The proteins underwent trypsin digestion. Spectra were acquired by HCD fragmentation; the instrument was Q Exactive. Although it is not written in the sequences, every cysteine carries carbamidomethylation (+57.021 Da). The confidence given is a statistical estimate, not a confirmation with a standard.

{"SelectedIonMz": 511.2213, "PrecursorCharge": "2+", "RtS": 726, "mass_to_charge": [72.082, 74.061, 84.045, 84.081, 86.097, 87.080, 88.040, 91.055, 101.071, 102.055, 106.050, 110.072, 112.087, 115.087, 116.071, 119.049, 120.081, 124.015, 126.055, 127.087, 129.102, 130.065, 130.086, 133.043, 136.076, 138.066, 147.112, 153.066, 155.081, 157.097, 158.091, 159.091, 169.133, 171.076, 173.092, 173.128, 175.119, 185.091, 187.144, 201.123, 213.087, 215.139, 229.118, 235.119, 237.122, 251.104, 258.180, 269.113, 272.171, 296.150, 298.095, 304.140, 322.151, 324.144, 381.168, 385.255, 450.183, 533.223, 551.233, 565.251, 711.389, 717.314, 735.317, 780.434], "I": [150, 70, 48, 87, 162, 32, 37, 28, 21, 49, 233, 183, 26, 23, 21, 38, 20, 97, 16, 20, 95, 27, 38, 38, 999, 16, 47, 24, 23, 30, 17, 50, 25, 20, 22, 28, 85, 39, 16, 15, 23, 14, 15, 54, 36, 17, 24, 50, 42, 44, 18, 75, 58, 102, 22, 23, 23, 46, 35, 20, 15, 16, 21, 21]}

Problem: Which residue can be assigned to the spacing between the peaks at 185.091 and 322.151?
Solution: The gap amounts to 137.060; the matching residue is histidine (H) at residue mass 137.059.

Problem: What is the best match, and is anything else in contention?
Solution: SPHWGSTYS
P(correct): 98%
Also possible: none found

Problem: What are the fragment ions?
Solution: {"136.076": "immonium Y", "106.050": "y1", "110.072": "immonium H", "324.144": "int HW", "304.140": "b3-H2O", "74.061": "immonium T", "322.151": "b3", "235.119": "int PH", "159.091": "immonium W", "269.113": "y2", "296.150": "int HW-CO", "185.091": "b2", "88.040": "y1-H2O", "157.097": "a2", "381.168": "int HWG", "735.317": "b7-H2O", "565.251": "b5", "251.104": "y2-H2O"}